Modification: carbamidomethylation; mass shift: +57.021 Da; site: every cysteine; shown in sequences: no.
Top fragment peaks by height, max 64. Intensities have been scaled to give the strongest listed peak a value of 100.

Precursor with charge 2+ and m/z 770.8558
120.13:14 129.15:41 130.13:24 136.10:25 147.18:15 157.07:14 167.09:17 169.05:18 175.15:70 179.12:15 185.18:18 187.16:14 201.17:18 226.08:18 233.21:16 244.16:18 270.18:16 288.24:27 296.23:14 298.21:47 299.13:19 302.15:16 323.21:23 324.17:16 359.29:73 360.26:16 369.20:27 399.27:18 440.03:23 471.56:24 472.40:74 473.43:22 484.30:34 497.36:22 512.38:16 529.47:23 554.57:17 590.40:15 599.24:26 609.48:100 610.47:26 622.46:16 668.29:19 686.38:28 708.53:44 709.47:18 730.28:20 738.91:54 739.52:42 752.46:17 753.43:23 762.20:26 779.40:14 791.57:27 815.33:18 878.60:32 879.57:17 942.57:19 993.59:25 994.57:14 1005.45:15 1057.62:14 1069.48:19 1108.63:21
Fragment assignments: 175.15 y1, 288.24 y2, 359.29 y3, 472.40 y4, 609.48 y5, 708.53 y6, 942.57 y8, 1057.62 y9, 529.47 y9(2+), 622.46 y11(2+), 169.05 b2, 298.21 b3, 369.20 b4, 484.30 b5, 599.24 b6, 686.38 b7, 1069.48 b10, 668.29 b7-H2O, 815.33 b8-H2O, 270.18 a3, 762.20 precursor-H2O(2+), 360.26 y3 iso1, 473.43 y4 iso1, 610.47 y5 iso1, 709.47 y6 iso1
Likeliest peptide: [-17.0265]-QGEADDSM[+15.9949]VHLAIR - confident, 99%
Monoisotopic mass: 1539.6988 Da; Precursor error: -1.1 ppm; Matched intensity: 50%; Protein: 40S ribosomal protein S21 (A0A913WTC3); Measured neutral mass: 1539.697 Da

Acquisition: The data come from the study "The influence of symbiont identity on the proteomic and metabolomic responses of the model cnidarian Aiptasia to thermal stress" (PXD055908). organism=Exaiptasia diaphana. Experimental condition: material: host tissue fraction (symbionts removed). The protease here was trypsin. Note that the data were acquired on Orbitrap Fusion Lumos with HCD fragmentation. Fragment tolerance: 0.5 m/z.